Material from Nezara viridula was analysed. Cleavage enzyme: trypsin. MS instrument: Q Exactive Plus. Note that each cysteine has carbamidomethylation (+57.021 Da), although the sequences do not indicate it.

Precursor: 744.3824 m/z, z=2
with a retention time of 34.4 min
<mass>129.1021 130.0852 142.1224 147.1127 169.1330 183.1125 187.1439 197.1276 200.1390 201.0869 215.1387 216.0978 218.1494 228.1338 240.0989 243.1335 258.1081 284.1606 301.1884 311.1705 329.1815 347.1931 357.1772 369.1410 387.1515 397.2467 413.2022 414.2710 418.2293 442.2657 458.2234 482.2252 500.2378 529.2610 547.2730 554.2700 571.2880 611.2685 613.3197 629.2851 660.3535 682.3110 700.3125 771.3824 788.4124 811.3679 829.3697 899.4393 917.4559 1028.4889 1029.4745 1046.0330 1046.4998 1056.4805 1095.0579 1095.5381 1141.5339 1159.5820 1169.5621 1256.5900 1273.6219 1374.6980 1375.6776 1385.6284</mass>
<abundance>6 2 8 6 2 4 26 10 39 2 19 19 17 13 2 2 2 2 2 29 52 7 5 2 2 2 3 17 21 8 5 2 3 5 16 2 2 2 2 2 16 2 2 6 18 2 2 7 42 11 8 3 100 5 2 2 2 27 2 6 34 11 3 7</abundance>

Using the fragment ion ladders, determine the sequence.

The precursor, m/z 744.3824 with charge state 2+, has neutral mass 1486.750 Da.

The y series is read from the C-terminus and starts from water plus a proton (19.018):
y1 147.1127: +128.0949 = K
y2 218.1494: +71.0367 = A
y3 347.1931: +129.0437 = E
y4 418.2293: +71.0362 = A
y5 547.2730: +129.0437 = E
y6 660.3535: +113.0805 = L/I
y7 788.4124: +128.0589 = Q
y8 917.4559: +129.0435 = E
y9 1046.4998: +129.0439 = E
y10 1159.5820: +113.0822 = L/I
y11 1273.6219: +114.0399 = N
From the final y ion to the full peptide (MH+): 214.14 = a mass that would fit L/I + T

b series, N-terminal end first, starting from the mass of a proton (1.007):
b2 215.1387: +214.1314 = a mass that would fit L/I + T
b3 329.1815: +114.0428 = N
b4 442.2657: +113.0842 = L/I

Result: [214.1314 Da]NLEEQLEAEAK, incomplete where a mass is shown. Read L as L or I.

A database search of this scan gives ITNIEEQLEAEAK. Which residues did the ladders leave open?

214.1314 Da is IT, whose residues add up to 214.132.
Whole peptide: calculated 1486.752 Da, measured 1486.750.

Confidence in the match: secure, 99%
Matched peaks:
1046.4998: y9
329.1815: b3
917.4559: y8
200.1390: y2-H2O
1273.6219: y11
311.1705: b3-H2O
1159.5820: y10
187.1439: a2
418.2293: y4
215.1387: b2
216.0978: int(TN)
788.4124: y7
414.2710: a4
218.1494: y2
547.2730: y5
660.3535: y6
228.1338: int(NI)
1028.4889: y9-H2O
197.1276: b2-H2O
442.2657: b4
1029.4745: y9-NH3
899.4393: y8-H2O
347.1931: y3
147.1127: y1
771.3824: y7-NH3
1256.5900: y11-NH3
129.1021: y1-H2O
529.2610: y5-H2O
458.2234: int(TNIE)
357.1772: int(NIE)
500.2378: int(IEEQ)
243.1335: int(IE)
301.1884: a3
387.1515: int(EEQ)
571.2880: y10-H2O++
130.0852: y1-NH3
201.0869: int(EA)
258.1081: int(EQ)
369.1410: int(EEQ-H2O)
240.0989: int(EQ-H2O)